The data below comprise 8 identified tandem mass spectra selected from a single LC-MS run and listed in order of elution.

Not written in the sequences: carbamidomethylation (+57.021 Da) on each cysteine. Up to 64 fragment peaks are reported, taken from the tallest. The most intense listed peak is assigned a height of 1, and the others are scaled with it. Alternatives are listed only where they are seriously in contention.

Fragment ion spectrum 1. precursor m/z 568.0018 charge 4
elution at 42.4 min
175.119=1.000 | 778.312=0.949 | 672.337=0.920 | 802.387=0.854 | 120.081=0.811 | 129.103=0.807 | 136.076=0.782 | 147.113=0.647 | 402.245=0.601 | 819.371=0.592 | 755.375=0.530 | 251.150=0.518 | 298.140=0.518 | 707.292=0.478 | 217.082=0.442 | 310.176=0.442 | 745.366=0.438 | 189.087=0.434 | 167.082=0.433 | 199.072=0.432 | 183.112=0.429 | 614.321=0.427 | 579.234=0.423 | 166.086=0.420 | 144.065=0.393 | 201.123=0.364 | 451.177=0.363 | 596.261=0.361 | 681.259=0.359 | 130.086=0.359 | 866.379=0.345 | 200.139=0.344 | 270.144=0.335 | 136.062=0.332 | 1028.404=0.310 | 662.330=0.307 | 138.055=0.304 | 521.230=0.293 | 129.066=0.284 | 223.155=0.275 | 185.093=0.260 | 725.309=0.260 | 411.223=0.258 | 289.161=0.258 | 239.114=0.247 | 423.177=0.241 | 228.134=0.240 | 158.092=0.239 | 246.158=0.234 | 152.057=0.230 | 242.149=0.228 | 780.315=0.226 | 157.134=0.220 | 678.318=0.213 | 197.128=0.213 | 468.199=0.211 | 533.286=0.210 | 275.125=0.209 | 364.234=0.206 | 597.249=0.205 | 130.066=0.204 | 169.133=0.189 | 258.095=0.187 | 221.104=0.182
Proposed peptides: {"GALLHHEAM[Oxidation]QHSYPCCWR": 0.90}
Modifications: oxidation on M9; Molecular formula: C97H141N31O27S3; Calculated mass: 2267.9775 Da; Precursor neutral mass: 2267.978 Da
Ions assigned: {"129.066": "b2", "136.076": "immonium Y", "158.092": "y1-17", "175.119": "y1", "242.149": "b3", "521.230": "y3", "681.259": "y4", "778.312": "y5", "866.379": "b15-17^2", "1028.404": "y7"}
Probably mixed in: EMAHQQIGM[Oxidation]EMLNR, charge 3, m/z 568.59; its peaks: y2 289.161, y3 402.245, y4 533.286, b5 597.249, y5 662.330

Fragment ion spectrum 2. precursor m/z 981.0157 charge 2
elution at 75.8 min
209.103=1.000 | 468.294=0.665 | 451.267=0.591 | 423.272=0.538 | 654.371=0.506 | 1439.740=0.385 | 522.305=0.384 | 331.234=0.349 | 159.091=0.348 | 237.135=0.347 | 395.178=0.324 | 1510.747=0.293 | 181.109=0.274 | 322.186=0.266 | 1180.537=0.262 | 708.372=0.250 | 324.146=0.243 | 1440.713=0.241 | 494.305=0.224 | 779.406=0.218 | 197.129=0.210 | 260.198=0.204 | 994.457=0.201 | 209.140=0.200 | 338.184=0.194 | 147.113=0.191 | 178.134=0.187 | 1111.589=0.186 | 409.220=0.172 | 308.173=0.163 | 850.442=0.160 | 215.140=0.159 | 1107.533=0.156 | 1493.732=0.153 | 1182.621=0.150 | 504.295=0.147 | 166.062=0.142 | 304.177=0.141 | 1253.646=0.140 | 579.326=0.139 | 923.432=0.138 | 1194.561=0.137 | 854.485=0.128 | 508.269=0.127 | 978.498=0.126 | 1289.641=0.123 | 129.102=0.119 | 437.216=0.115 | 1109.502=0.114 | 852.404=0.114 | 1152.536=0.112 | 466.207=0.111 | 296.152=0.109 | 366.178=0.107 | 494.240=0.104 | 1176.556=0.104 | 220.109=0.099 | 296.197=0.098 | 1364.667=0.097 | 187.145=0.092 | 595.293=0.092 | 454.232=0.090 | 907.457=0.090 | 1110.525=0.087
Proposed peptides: {"ITVHAGEAAGAESIWHAIK": 0.99}
Modifications: none; Molecular formula: C88H137N25O26; Calculated mass: 1960.0167 Da; Precursor neutral mass: 1960.017 Da
Ions assigned: {"129.102": "y1-18", "147.113": "y1", "159.091": "immonium W", "181.109": "int(HA-28)", "187.145": "a2", "197.129": "b2-18", "209.103": "int(HA)", "209.140": "int(VH-28)", "215.140": "b2", "237.135": "int(VH)", "260.198": "y2", "296.152": "int(WH-28)", "296.197": "b3-18", "308.173": "int(VHA)", "322.186": "int(HAI)", "324.146": "int(WH)", "331.234": "y3", "338.184": "int(TVH)", "409.220": "int(TVHA)", "423.272": "a4", "451.267": "b4", "454.232": "b10^2", "468.294": "y4", "504.295": "b5-18", "508.269": "int(IWHA)", "522.305": "b5", "579.326": "b6", "654.371": "y5", "708.372": "b7", "779.406": "b8", "850.442": "b9", "854.485": "y7", "907.457": "b10", "978.498": "b11", "1107.533": "b12", "1111.589": "y10", "1176.556": "b13-18", "1182.621": "y11", "1194.561": "b13", "1253.646": "y12", "1289.641": "b14-18", "1439.740": "y14", "1493.732": "b15", "1510.747": "y15"}

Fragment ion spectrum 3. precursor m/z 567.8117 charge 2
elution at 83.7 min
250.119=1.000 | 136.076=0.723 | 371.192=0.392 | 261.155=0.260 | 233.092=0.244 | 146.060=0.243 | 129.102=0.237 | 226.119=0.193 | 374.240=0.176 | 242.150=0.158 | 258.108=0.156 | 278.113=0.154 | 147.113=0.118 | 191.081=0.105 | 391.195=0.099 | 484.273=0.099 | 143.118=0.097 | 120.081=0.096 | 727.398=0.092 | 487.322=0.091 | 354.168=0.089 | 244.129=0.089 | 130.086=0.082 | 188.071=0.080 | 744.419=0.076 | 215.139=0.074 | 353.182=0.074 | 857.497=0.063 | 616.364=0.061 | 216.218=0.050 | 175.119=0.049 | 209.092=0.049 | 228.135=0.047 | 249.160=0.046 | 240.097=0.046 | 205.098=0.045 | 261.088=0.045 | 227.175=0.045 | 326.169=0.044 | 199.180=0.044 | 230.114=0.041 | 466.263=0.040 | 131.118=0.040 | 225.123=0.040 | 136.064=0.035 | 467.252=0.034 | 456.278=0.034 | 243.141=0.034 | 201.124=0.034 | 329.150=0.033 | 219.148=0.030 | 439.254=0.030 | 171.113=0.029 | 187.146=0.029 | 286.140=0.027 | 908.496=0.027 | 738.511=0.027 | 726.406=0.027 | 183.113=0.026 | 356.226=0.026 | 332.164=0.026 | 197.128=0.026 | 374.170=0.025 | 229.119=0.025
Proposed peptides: {"NYIQEILNK": 0.99}
Modifications: none; Molecular formula: C51H83N13O16; Calculated mass: 1133.6081 Da; Precursor neutral mass: 1133.609 Da
Ions assigned: {"129.102": "y1-18", "130.086": "y1-17", "136.076": "immonium Y", "147.113": "y1", "199.180": "int(IL-28)", "227.175": "int(IL)", "228.135": "int(LN)", "230.114": "int(QE-28)", "240.097": "int(QE-18)", "242.150": "int(IQ)", "244.129": "y2-17", "250.119": "a2", "258.108": "int(QE)", "261.088": "b2-17", "261.155": "y2", "278.113": "b2", "353.182": "int(IQE-18)", "356.226": "y3-18", "371.192": "int(IQE)", "374.170": "b3-17", "374.240": "y3", "391.195": "b3", "484.273": "int(IQEI)", "487.322": "y4", "616.364": "y5", "726.406": "y6-18", "727.398": "y6-17", "744.419": "y6", "857.497": "y7"}

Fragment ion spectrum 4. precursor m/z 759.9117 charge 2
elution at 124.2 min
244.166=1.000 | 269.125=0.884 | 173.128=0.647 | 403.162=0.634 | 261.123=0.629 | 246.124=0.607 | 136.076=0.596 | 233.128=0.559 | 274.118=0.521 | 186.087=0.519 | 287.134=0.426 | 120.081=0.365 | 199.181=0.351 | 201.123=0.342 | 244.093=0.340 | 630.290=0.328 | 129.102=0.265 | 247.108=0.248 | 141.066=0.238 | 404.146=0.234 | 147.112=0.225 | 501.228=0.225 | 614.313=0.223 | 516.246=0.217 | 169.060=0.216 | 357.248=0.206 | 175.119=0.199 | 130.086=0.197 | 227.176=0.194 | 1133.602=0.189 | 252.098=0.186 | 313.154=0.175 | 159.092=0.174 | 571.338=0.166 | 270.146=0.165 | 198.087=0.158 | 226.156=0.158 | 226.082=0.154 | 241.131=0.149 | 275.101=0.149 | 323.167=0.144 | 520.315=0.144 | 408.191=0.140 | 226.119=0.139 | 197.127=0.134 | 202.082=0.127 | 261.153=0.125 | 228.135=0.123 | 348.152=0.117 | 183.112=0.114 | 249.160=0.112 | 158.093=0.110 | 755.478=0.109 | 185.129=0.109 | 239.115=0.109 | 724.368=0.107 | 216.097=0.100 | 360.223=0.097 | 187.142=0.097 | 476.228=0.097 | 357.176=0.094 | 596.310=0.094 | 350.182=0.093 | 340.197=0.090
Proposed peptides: {"ANTVSDNLALYLPK": 0.99}
Modifications: none; Molecular formula: C68H111N17O22; Calculated mass: 1517.8090 Da; Precursor neutral mass: 1517.809 Da
Ions assigned: {"129.102": "y1-18", "130.086": "y1-17", "136.076": "immonium Y", "147.112": "y1", "158.093": "a2", "169.060": "b2-17", "186.087": "b2", "226.156": "y2-18", "244.166": "y2", "269.125": "b3-18", "287.134": "b3", "357.248": "y3", "520.315": "y4"}

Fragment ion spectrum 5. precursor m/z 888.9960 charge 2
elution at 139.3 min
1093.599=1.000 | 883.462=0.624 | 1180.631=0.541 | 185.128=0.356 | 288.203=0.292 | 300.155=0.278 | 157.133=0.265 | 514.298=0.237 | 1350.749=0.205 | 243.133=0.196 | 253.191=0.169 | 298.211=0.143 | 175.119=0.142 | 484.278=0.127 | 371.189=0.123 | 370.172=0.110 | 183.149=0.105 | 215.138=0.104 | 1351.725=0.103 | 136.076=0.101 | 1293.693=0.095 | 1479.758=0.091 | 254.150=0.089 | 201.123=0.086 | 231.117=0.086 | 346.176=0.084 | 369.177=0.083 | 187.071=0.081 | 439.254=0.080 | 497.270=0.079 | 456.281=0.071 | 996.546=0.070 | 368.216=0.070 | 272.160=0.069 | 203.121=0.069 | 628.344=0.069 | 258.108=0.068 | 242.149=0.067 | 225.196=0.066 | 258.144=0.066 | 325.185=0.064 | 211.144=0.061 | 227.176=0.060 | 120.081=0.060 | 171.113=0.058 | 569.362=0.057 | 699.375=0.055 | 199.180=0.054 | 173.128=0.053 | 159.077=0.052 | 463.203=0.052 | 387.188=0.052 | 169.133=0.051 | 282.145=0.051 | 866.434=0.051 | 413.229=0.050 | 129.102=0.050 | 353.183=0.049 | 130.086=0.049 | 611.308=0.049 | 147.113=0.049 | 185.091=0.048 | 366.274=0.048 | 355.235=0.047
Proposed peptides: {"ALLEGLSPLPSANPEIR": 0.99}
Modifications: none; Molecular formula: C79H133N21O25; Calculated mass: 1775.9781 Da; Precursor neutral mass: 1775.977 Da
Ions assigned: {"157.133": "a2", "159.077": "int(SA)", "171.113": "int(GL)", "173.128": "int(LS-28)", "175.119": "y1", "183.149": "int(PL-28)", "185.091": "int(SP)", "185.128": "b2", "187.071": "int(EG)", "199.180": "int(LL-28)", "201.123": "int(LS)", "211.144": "int(PL)", "215.138": "int(LE-28)", "227.176": "int(LL)", "243.133": "int(LE)", "258.144": "int(GLS)", "282.145": "int(LEG-18)", "288.203": "y2", "298.211": "b3", "300.155": "int(LEG)", "370.172": "int(PSAN)", "387.188": "int(EGLS)", "456.281": "a5", "484.278": "b5", "497.270": "y4-17", "514.298": "y4", "611.308": "y5-17", "628.344": "y5", "699.375": "y6", "866.434": "y8-17", "883.462": "y8", "996.546": "y9", "1093.599": "y10", "1180.631": "y11", "1350.749": "y13"}

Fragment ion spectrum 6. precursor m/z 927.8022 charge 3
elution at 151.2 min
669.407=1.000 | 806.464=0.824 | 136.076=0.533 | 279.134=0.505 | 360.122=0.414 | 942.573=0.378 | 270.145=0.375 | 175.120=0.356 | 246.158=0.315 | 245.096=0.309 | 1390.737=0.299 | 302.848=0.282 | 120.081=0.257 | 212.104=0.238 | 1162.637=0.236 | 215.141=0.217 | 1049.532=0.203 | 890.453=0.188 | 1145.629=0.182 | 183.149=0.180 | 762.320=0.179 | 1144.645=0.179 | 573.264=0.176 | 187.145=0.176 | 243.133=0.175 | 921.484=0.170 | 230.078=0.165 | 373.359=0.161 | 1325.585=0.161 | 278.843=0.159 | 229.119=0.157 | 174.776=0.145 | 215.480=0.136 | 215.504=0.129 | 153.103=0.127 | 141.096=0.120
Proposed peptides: {"LPM[Oxidation]DYQTINDAIVELQDHPNLVAR": 0.90}
Modifications: oxidation on M3; Molecular formula: C121H193N33O40S; Calculated mass: 2780.3803 Da; Precursor neutral mass: 2780.385 Da
Ions assigned: {"136.076": "immonium Y", "175.120": "y1", "183.149": "a2", "187.145": "int(TI-28)", "212.104": "int(PN)", "215.141": "int(TI)", "229.119": "int(VE)", "230.078": "int(ND)", "243.133": "int(EL)", "245.096": "int(PM[Oxidation])", "246.158": "y2", "360.122": "int(PM[Oxidation]D)", "669.407": "y6", "806.464": "y7", "921.484": "y8", "1049.532": "y9", "1144.645": "y10-18", "1162.637": "y10", "1390.737": "y12"}

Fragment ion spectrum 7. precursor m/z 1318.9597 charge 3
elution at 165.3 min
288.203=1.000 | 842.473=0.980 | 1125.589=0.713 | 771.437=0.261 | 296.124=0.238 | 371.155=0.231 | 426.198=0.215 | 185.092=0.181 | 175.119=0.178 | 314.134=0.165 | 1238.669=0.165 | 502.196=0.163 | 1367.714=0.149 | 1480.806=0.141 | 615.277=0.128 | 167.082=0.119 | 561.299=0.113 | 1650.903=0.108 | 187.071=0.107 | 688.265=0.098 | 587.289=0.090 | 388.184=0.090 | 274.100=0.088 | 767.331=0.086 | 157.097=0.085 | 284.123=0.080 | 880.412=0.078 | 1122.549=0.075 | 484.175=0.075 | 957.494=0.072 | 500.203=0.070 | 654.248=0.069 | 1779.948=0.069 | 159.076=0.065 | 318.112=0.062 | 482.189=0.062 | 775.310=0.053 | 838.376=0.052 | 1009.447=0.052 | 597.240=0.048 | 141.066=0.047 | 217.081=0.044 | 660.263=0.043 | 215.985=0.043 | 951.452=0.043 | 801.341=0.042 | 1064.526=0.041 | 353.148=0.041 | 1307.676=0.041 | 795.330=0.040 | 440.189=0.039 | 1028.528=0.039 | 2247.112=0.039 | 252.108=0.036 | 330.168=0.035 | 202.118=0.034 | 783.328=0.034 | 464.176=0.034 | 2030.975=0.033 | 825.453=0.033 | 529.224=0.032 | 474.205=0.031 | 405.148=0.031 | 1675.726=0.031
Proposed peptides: {"GEPSEGMLCSFSELAISENHEGIIELPADAPIGTDIR": 0.99}
Modifications: only the fixed ones; Molecular formula: C169H268N44O61S2; Calculated mass: 3953.8663 Da; Precursor neutral mass: 3953.857 Da
Ions assigned: {"157.097": "int(PS-28)", "159.076": "a2", "167.082": "int(PS-18)", "175.119": "y1", "185.092": "int(PS)", "187.071": "b2", "202.118": "y3^2", "217.081": "int(SE)", "252.108": "int(NH)", "284.123": "b3", "288.203": "y2", "296.124": "int(EPS-18)", "314.134": "int(EPS)", "318.112": "int(EGM)", "330.168": "int(SEL)", "353.148": "b4-18", "371.155": "b4", "482.189": "b5-18", "500.203": "b5", "502.196": "int(PSEGM)", "561.299": "y5", "615.277": "int(PSEGML)", "660.263": "a7", "688.265": "b7", "771.437": "y7", "783.328": "b8-18", "801.341": "b8", "825.453": "y8-17", "842.473": "y8", "957.494": "y9", "1028.528": "y10", "1125.589": "y11", "1238.669": "y12", "1367.714": "y13", "1480.806": "y14", "1650.903": "y16", "1779.948": "y17", "2247.112": "y21"}

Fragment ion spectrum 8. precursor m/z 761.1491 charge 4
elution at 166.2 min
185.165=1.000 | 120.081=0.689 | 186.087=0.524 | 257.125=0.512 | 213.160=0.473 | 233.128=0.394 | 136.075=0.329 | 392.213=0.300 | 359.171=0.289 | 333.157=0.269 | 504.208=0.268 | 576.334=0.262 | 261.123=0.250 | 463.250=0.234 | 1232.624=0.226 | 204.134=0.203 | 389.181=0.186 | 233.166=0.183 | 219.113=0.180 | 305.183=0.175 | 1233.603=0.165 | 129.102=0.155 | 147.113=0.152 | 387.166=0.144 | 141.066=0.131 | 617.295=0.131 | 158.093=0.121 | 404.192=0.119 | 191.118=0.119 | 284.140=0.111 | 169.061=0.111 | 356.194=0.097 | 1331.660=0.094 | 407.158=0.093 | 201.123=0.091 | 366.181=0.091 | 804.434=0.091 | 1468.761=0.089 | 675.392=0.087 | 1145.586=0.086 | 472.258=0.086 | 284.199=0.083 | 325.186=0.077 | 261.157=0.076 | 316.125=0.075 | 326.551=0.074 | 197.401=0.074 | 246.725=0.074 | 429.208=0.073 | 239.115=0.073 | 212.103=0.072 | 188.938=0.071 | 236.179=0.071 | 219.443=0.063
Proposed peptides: {"IVANAFLPYQDILDHVFGSHEVLASTGK": 0.90}
Modifications: none; Molecular formula: C140H213N35O41; Calculated mass: 3040.5658 Da; Precursor neutral mass: 3040.567 Da
Ions assigned: {"120.081": "immonium F", "129.102": "y1-18", "136.075": "immonium Y", "147.113": "y1", "158.093": "int(AN-28)", "185.165": "a2", "186.087": "int(AN)", "191.118": "int(AF-28)", "204.134": "y2", "213.160": "b2", "219.113": "int(AF)", "233.128": "int(PY-28)", "257.125": "int(ANA)", "261.123": "int(PY)", "284.199": "b3", "305.183": "y3", "333.157": "int(NAF)", "356.194": "int(VANA)", "389.181": "int(PYQ)", "392.213": "y4", "404.192": "int(ANAF)", "407.158": "int(YQD)", "463.250": "y5", "504.208": "int(PYQD)", "576.334": "y6", "617.295": "int(PYQDI)", "675.392": "y7", "804.434": "y8", "1232.624": "b11", "1233.603": "b22^2", "1468.761": "y14"}

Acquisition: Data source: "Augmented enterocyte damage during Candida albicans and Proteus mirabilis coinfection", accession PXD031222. Species in the dataset: Candida albicans and Proteus mirabilis HI4320. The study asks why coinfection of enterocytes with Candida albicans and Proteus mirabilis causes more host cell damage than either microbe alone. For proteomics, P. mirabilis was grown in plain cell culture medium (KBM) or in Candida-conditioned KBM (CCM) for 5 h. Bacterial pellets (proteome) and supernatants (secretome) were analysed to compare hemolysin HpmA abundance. Conditions of this sample: strain: HI4320; medium: KBM cell culture medium; treatment: none (unconditioned medium); time: 5 h. Digested with trypsin. MS used: Q Exactive HF.